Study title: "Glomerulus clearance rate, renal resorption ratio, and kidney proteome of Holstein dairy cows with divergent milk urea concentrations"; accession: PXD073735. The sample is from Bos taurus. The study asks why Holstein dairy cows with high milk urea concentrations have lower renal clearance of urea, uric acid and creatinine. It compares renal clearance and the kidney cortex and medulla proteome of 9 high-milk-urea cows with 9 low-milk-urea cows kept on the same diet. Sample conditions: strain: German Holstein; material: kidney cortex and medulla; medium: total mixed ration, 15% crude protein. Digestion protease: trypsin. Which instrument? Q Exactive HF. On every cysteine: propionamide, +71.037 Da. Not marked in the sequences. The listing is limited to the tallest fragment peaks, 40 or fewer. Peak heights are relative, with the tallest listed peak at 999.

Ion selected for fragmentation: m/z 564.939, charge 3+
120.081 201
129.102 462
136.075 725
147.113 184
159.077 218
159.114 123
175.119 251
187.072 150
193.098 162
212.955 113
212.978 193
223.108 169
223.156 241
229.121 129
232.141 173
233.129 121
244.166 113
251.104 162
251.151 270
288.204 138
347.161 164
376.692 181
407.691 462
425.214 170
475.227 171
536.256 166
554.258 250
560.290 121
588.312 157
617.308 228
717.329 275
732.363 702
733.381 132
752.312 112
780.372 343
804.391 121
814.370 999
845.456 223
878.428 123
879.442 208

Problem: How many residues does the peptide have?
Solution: The peptide is 14 residues long.

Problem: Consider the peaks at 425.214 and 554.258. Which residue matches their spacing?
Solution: The gap comes to 129.044. The residue that fits is glutamate (E), residue mass 129.043.

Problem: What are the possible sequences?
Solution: KNVAM[Oxidation]GYVPYEYSR (confidence 0.99)

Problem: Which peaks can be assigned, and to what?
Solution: 136.075 Imm-Y, 175.119 y1, 223.108 internal YS-CO, 251.104 internal YS, 407.691 y6^2, 425.214 y3, 554.258 y4, 560.290 b5, 617.308 b6, 780.372 b7, 814.370 y6, 879.442 b8

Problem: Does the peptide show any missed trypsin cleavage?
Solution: It contains 1, located after K1.

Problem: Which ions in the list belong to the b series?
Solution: b5, b6, b7 and b8.

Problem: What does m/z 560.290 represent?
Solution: Assignment for m/z 560.290: b5, i.e. the first 5 residues (KNVAM), charge 1+.

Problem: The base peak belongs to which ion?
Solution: You are looking at y6 at m/z 814.370, which corresponds to the last 6 residues (PYEYSR), charge 1+.